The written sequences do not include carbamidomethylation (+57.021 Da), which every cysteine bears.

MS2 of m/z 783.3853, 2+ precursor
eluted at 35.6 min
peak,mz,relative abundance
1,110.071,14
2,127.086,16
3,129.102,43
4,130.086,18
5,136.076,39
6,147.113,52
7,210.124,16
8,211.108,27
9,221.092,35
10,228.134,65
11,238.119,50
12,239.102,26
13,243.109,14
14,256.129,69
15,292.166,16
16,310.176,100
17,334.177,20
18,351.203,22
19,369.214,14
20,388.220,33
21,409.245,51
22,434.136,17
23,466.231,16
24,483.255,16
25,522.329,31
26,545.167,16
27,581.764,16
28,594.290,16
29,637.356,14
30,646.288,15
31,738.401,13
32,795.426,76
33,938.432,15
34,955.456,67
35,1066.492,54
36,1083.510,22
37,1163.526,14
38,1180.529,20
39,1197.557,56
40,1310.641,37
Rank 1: [+26.0157]-QTLNQCGTDIVYK - 70% / something else - 30%
Precursor neutral mass: 1564.756 Da
Peak identities:
  147.113 y1
  310.176 y2
  409.245 y3
  522.329 y4
  637.356 y5
  738.401 y6
  795.426 y7
  955.456 y8
  1083.510 y9
  1197.557 y10
  1310.641 y11
  256.129 b2
  369.214 b3
  483.255 b4
  129.102 y1-H2O
  130.086 y1-NH3
  292.166 y2-H2O
  938.432 y8-NH3
  1066.492 y9-NH3
  1180.529 y10-NH3
  238.119 b2-H2O
  239.102 b2-NH3
  351.203 b3-H2O
  466.231 b4-NH3
  594.290 b5-NH3
  127.086 a1
  228.134 a2
  243.109 internal NQ
  434.136 internal CGTD
  136.076 imm. Y

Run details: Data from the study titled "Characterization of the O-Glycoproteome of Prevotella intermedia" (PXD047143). The material is from Prevotella intermedia ATCC 25611 = DSM 20706. Conditions of this sample: strain: ATCC 25611. Enzyme: trypsin. The spectra were recorded on Orbitrap Fusion Lumos.